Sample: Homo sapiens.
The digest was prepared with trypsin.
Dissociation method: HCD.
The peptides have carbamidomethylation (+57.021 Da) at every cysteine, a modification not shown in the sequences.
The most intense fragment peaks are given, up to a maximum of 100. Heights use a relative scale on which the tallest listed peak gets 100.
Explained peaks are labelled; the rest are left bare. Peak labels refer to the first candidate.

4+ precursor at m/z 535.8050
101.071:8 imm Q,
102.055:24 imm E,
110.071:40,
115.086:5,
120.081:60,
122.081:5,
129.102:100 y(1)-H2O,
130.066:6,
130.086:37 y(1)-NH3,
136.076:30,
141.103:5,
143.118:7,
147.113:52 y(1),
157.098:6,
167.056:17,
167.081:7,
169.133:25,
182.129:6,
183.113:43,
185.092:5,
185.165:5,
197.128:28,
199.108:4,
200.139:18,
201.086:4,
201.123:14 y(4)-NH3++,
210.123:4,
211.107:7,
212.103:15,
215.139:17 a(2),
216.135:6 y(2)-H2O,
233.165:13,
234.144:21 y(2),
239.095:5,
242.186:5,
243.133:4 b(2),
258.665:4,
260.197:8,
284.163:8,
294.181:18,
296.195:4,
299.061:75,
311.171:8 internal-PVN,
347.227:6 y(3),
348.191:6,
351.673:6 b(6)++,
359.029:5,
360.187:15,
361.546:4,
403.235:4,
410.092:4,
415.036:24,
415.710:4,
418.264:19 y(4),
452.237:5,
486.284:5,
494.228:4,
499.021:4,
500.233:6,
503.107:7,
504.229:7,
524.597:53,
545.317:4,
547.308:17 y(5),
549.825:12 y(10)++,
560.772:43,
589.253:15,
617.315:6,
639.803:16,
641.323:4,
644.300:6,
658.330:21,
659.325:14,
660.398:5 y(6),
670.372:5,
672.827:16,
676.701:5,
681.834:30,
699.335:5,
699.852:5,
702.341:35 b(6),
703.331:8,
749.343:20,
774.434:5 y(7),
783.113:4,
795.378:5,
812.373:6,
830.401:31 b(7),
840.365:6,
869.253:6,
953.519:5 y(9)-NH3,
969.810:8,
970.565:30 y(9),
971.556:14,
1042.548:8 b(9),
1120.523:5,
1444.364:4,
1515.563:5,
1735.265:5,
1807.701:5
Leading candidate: IERSTDQVIKPVNLEALSK, 99%
Precursor error: +0.4 ppm
Matched intensity: 33%
Bond coverage: 12 of 18
Organism: Homo sapiens
Residues the ladder does not order: I1-E2, R3-D6, V8-I9, P11-V12